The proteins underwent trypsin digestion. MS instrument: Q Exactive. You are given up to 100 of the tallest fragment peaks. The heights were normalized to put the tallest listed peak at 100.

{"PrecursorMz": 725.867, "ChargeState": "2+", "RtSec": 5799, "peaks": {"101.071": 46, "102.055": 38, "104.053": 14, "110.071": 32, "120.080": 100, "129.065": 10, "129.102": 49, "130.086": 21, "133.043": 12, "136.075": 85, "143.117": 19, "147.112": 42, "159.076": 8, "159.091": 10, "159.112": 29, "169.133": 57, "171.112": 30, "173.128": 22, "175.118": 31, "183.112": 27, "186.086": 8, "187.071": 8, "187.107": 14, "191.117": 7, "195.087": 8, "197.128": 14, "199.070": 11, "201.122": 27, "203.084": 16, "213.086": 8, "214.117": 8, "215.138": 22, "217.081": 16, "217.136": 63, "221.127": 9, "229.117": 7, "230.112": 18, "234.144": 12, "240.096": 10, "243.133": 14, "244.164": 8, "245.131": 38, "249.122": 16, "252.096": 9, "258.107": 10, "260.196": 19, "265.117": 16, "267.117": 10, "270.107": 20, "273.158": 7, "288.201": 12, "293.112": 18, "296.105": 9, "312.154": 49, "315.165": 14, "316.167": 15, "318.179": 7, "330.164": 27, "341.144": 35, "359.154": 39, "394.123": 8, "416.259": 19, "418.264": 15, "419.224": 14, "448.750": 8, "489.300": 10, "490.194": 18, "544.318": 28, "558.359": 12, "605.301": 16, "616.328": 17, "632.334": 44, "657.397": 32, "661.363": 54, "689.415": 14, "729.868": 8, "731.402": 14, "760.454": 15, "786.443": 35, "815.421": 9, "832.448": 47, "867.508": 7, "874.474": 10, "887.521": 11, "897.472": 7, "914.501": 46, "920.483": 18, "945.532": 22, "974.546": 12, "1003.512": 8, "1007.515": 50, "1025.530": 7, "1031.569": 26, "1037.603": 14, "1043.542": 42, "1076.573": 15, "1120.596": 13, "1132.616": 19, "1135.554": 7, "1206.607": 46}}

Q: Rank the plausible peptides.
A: {"LMYEQELQQLR": "90%"}

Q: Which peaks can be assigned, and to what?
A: 101.07 Imm-Q | 102.06 Imm-E | 104.05 Imm-M | 136.08 Imm-Y | 175.12 y1 | 217.14 a2 | 245.13 b2 | 288.20 y2 | 416.26 y3 | 448.75 y7-18^2 | 544.32 y4 | 657.40 y5 | 786.44 y6 | 897.47 y7-17 | 914.50 y7 | 1025.53 y8-18 | 1043.54 y8 | 1206.61 y9

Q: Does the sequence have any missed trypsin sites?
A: No missed cleavages.

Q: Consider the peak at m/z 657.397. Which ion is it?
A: The peak at m/z 657.397 is y5: the last 5 residues (LQQLR), charge 1+.

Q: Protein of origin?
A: Kinesin family member 13B (KIF13B, A0A671XLT9), residues 636 to 646.

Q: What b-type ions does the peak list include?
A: b2.